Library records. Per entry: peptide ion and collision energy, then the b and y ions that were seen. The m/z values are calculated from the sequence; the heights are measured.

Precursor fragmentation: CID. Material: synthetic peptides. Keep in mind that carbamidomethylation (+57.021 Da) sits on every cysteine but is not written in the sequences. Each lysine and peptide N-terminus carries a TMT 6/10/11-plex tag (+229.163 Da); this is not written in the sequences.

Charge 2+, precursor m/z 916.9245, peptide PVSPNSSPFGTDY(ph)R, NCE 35
• 418.149 — 14 = y2+
• 426.291 — 6 = b2+
• 513.323 — 6 = b3+
• 555.219 — 1 = y9++
• 610.376 — 2 = b4+
• 612.240 — 1 = y10++
• 691.245 — 4 = y5+
• 724.419 — 6 = b5+
• 811.451 — 3 = b6+
• 838.313 — 4 = y6+
• 898.483 — 100 = b7+
• 935.366 — 5 = y7+
• 1022.398 — 1 = y8+
• 1109.430 — 2 = y9+
• 1142.604 — 3 = b9+
• 1199.626 — 2 = b10+
• 1223.473 — 2 = y10+
• 1320.526 — 6 = y11+
• 1407.558 — 3 = y12+
• 1415.700 — 11 = b12+
• 1658.730 — 1 = b13+

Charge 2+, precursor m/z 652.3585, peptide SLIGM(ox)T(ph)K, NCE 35
• 317.202 — 12 = b1+
• 376.276 — 100 = y1+
• 430.286 — 22 = b2+
• 437.719 — 1 = y5++
• 494.261 — 2 = y6++
• 543.370 — 44 = b3+
• 557.290 — 31 = y2+
• 600.392 — 12 = b4+
• 704.325 — 2 = y3+
• 747.427 — 10 = b5+
• 761.347 — 23 = y4+
• 874.431 — 10 = y5+
• 928.441 — 10 = b6+
• 987.515 — 6 = y6+

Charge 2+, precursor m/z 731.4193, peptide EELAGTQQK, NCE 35
• 359.213 — 38 = b1+
• 376.276 — 50 = y1+
• 395.735 — 9 = y5++
• 431.253 — 6 = y6++
• 487.795 — 22 = y7++
• 488.255 — 91 = b2+
• 504.334 — 38 = y2+
• 552.317 — 3 = y8++
• 601.339 — 72 = b3+
• 632.393 — 41 = y3+
• 672.377 — 94 = b4+
• 790.462 — 100 = y5+
• 830.446 — 25 = b6+
• 861.499 — 81 = y6+
• 958.504 — 22 = b7+
• 974.583 — 69 = y7+
• 1086.563 — 34 = b8+
• 1103.626 — 28 = y8+

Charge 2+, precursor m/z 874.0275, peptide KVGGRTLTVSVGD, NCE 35
• 377.167 — 2 = y4+
• 502.772 — 2 = y10++
• 529.348 — 4 = b6++
• 531.283 — 13 = y11++
• 577.283 — 13 = y6+
• 585.890 — 11 = b7++
• 587.428 — 30 = b1+
• 636.414 — 34 = b8++
• 686.497 — 68 = b2+
• 690.367 — 6 = y7+
• 729.464 — 64 = b10++
• 743.518 — 9 = b3+
• 778.998 — 55 = b11++
• 791.415 — 4 = y8+
• 800.539 — 9 = b4+
• 807.509 — 100 = b12++
• 947.516 — 4 = y9+
• 956.641 — 4 = b5+
• 1004.537 — 4 = y10+
• 1061.559 — 19 = y11+
• 1160.627 — 23 = y12+
• 1170.772 — 6 = b7+
• 1271.820 — 4 = b8+
• 1370.888 — 6 = b9+
• 1457.920 — 2 = b10+

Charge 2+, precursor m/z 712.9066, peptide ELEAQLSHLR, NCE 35
• 288.203 — 25 = y2+
• 313.193 — 15 = y5++
• 359.213 — 70 = b1+
• 377.222 — 35 = y6++
• 425.262 — 25 = y3+
• 472.297 — 35 = b2+
• 477.262 — 15 = y8++
• 512.294 — 30 = y4+
• 533.804 — 15 = y9++
• 569.309 — 60 = b8++
• 601.339 — 100 = b3+
• 625.378 — 75 = y5+
• 672.377 — 60 = b4+
• 753.437 — 25 = y6+
• 800.435 — 75 = b5+
• 824.474 — 100 = y7+
• 913.519 — 45 = b6+
• 953.516 — 45 = y8+
• 1000.551 — 70 = b7+
• 1066.600 — 100 = y9+
• 1137.610 — 35 = b8+
• 1250.694 — 70 = b9+

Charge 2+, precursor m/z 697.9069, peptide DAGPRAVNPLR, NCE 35
• 345.197 — 3 = b1+
• 385.256 — 1 = y3+
• 490.293 — 1 = y9++
• 505.783 — 1 = b8++
• 525.812 — 100 = y10++
• 554.309 — 2 = b9++
• 598.367 — 1 = y5+
• 610.851 — 4 = b10++
• 669.404 — 5 = y6+
• 1010.558 — 2 = b8+
• 1050.617 — 2 = y10+
• 1220.695 — 7 = b10+

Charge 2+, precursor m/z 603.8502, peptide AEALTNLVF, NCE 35
• 265.155 — 33 = y2+
• 829.462 — 33 = b6+
• 942.546 — 100 = b7+

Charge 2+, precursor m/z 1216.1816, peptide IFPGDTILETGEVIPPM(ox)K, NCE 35
• 343.254 — 1 = b1+
• 376.276 — 4 = y1+
• 490.323 — 8 = b2+
• 523.311 — 1 = y2+
• 620.364 — 3 = y3+
• 644.397 — 1 = b4+
• 717.417 — 80 = y4+
• 759.424 — 25 = b5+
• 830.501 — 8 = y5+
• 860.472 — 4 = b6+
• 929.569 — 4 = y6+
• 971.524 — 1 = y16++
• 973.556 — 7 = b7+
• 1045.058 — 2 = y17++
• 1058.612 — 1 = y7+
• 1086.640 — 8 = b8+
• 1115.633 — 5 = y8+
• 1316.730 — 5 = b10+
• 1345.724 — 4 = y10+
• 1373.751 — 2 = b11+
• 1458.807 — 3 = y11+
• 1502.794 — 9 = b12+
• 1571.892 — 2 = y12+
• 1601.862 — 24 = b13+
• 1672.939 — 13 = y13+
• 1714.946 — 100 = b14+
• 1811.999 — 2 = b15+
• 1942.040 — 7 = y16+

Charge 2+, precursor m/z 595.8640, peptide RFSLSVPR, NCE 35
• 175.119 — 26 = y1+
• 229.640 — 2 = y4++
• 272.172 — 45 = y2+
• 329.698 — 3 = y6++
• 367.232 — 15 = b4++
• 371.240 — 29 = y3+
• 386.271 — 47 = b1+
• 403.232 — 4 = y7++
• 410.748 — 18 = b5++
• 458.272 — 46 = y4+
• 460.282 — 28 = b6++
• 508.808 — 53 = b7++
• 533.340 — 35 = b2+
• 571.356 — 20 = y5+
• 620.372 — 1 = b3+
• 658.388 — 13 = y6+
• 733.456 — 45 = b4+
• 805.457 — 100 = y7+
• 820.488 — 54 = b5+
• 919.556 — 75 = b6+
• 1016.609 — 41 = b7+

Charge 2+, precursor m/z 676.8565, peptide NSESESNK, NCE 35
• 344.213 — 46 = b1+
• 376.276 — 48 = y1+
• 431.245 — 22 = b2+
• 490.319 — 15 = y2+
• 505.254 — 4 = y7++
• 560.288 — 100 = b3+
• 577.351 — 96 = y3+
• 647.320 — 28 = b4+
• 706.393 — 22 = y4+
• 776.362 — 80 = b5+
• 793.425 — 99 = y5+
• 863.394 — 25 = b6+
• 922.468 — 34 = y6+
• 977.437 — 38 = b7+
• 1009.500 — 69 = y7+

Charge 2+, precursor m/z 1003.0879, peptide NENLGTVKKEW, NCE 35
• 344.213 — 4 = b1+
• 473.256 — 10 = b2+
• 587.299 — 14 = b3+
• 624.889 — 1 = y6++
• 653.400 — 3 = y7++
• 657.893 — 4 = b8++
• 691.398 — 10 = y3+
• 700.383 — 11 = b4+
• 709.942 — 5 = y8++
• 757.404 — 6 = b5+
• 766.964 — 13 = y9++
• 831.485 — 7 = y10++
• 836.522 — 29 = b9++
• 858.452 — 8 = b6+
• 901.043 — 100 = b10++
• 957.520 — 10 = b7+
• 1048.656 — 19 = y4+
• 1147.724 — 9 = y5+
• 1248.772 — 6 = y6+
• 1305.793 — 28 = y7+
• 1314.778 — 9 = b8+
• 1418.877 — 8 = y8+
• 1532.920 — 11 = y9+
• 1661.963 — 4 = y10+

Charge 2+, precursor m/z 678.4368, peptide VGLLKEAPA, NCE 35
• 329.239 — 7 = b1+
• 386.260 — 3 = b2+
• 485.347 — 7 = b5++
• 485.810 — 7 = y7++
• 499.344 — 7 = b3+
• 549.868 — 89 = b6++
• 585.387 — 100 = b7++
• 612.428 — 7 = b4+
• 633.913 — 7 = b8++
• 744.445 — 6 = y5+
• 857.529 — 6 = y6+
• 969.686 — 1 = b5+
• 970.613 — 2 = y7+
• 1027.635 — 13 = y8+
• 1098.729 — 2 = b6+
• 1169.766 — 5 = b7+